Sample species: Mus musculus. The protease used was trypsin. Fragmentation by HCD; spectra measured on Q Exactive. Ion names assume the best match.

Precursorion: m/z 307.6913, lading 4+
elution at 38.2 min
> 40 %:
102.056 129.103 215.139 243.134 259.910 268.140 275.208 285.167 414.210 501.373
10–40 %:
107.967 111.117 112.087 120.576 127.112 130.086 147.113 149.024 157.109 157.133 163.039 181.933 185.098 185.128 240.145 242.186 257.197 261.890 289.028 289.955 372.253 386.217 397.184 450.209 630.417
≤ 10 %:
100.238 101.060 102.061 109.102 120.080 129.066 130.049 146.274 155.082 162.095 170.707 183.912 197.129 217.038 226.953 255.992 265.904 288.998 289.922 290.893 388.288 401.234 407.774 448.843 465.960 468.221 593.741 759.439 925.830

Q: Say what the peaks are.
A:
mz,ion
147.113,y1+
275.208,y2+
388.288,y3+
501.373,y4+
630.417,y5+
372.253,y6++
407.774,y7++
285.167,b2+
414.210,b3+
129.103,y1-H2O+
130.086,y1-NH3+
257.197,y2-H2O+
268.140,b2-NH3+
397.184,b3-NH3+
468.221,b4-NH3+
386.217,a3+
102.056,imm(E)
112.087,imm(R-NH3)

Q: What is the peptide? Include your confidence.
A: RQEALELIKK, probability 99%

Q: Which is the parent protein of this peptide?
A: Complement C3 (C3, P01027), residues 1042 to 1051.